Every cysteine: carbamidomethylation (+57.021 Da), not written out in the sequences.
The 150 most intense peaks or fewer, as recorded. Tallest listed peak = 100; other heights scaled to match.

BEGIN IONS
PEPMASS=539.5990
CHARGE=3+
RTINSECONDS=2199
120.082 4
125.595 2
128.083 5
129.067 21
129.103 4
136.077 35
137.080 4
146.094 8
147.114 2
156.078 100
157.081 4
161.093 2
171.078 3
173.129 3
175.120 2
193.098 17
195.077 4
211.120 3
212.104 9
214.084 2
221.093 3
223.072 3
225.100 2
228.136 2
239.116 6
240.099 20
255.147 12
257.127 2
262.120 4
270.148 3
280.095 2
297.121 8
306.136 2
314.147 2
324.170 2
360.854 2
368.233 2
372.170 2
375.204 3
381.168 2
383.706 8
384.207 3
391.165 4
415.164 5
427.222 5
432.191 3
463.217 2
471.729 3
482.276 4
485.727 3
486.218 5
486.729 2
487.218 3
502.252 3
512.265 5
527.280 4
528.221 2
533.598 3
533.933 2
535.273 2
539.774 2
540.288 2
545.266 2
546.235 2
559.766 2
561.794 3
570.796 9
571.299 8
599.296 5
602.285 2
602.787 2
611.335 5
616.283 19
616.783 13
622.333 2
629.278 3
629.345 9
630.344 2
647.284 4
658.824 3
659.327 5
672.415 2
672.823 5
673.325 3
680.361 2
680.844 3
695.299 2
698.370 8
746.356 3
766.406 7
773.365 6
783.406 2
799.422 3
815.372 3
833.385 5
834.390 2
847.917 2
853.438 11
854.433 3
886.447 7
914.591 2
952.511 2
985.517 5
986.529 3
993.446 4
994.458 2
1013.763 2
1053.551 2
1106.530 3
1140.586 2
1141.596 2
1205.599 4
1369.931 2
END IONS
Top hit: QQGYSTVSHFNIVH
Reliability: 99%
Theoretical neutral mass: 1615.7743 Da
Mass error: +0.5 ppm
Backbone bonds with an ion: 12 of 13
Peptide ends: one end was not made by the enzyme
Peak assignments: 120.082: immonium F | 136.077: immonium Y | 137.080: immonium Y isotope | 156.078: y1 | 157.081: y1 isotope | 193.098: int(GY-28) | 221.093: int(GY) | 225.100: int(SH) | 228.136: int(NI) | 239.116: b2-18 | 240.099: b2-17 | 255.147: y2 | 257.127: b2 | 262.120: int(FN) | 297.121: b3-17 | 314.147: b3 | 324.170: int(VSH) | 368.233: y3 | 372.170: int(SHF) | 375.204: int(FNI) | 383.706: y6^2+ | 384.207: y6^2+ isotope | 427.222: y7^2+ | 482.276: y4 | 485.727: b9-18^2+ | 486.218: b9-17^2+ | 512.265: int(HFNI) | 527.280: y9^2+ | 533.598: p-18^3+ | 533.933: p-18^3+ isotope | 546.235: b5-18 | 561.794: y10-18^2+ | 570.796: y10^2+ | 571.299: y10^2+ isotope | 616.283: b11-18^2+ | 616.783: b11-18^2+ isotope | 629.345: y5 | 630.344: y5 isotope | 647.284: b6-18 | 672.823: b12-18^2+ | 673.325: b12-18^2+ isotope | 680.844: y12^2+ | 746.356: b7-18 | 766.406: y6 | 833.385: b8-18 | 834.390: b8-18 isotope | 853.438: y7 | 952.511: y8 | 1053.551: y9 | 1140.586: y10 | 1141.596: y10 isotope

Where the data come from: Digestion was done with trypsin. The mass spectrometer used was Orbitrap Exploris 480, with HCD as the fragmentation method.